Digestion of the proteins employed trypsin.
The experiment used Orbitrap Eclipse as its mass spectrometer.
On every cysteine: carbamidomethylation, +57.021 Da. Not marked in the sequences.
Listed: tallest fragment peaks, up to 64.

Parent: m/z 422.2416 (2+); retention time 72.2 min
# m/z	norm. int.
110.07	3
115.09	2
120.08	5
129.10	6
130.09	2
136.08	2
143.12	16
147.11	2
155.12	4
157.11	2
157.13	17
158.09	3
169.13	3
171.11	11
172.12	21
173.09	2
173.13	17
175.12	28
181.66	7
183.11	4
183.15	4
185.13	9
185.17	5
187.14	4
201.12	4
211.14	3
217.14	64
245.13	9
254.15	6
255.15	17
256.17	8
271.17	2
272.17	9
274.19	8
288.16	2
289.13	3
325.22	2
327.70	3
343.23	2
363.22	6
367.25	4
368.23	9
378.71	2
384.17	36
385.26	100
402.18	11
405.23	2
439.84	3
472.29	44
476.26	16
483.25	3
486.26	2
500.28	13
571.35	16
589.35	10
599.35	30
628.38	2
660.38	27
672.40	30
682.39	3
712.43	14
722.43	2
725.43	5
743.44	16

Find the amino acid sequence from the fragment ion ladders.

Charge 2+ and m/z 422.2416 put the neutral mass of the precursor at 842.469 Da.

The y-ion series, read from the C-terminus, with a start of 19.018 (water plus a proton):
y1 175.12: +156.10 = R
y3 385.26: +210.14 = a gap consistent with L/I + P
y4 500.28: +115.02 = D
y5 599.35: +99.07 = V
y6 712.43: +113.08 = L/I
Last y ion to whole peptide (MH+): 131.05 = M

These steps get as far as MLVD[210.14]R, leaving the gaps open. L stands for leucine or isoleucine, which have the same mass.

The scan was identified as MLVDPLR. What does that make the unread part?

210.14: PL, 210.137 by calculation
Whole peptide: calculated 842.468 Da, measured 842.469.

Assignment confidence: confident, 99%
Ions assigned: {"y3": 385.26, "a2": 217.14, "y5": 599.35, "y1": 175.12, "y6": 712.43, "y4": 500.28, "y3-NH3": 368.23, "b2": 245.13, "y3-H2O": 367.25, "y1-NH3": 158.09, "y4-NH3": 483.25, "y2-NH3": 271.17, "y1-H2O": 157.11}
Likely also present: VATVSLPR (2+, m/z 421.76): b2 171.11, y2 272.17, y4 472.29, y5 571.35, y6 672.40, y7 743.44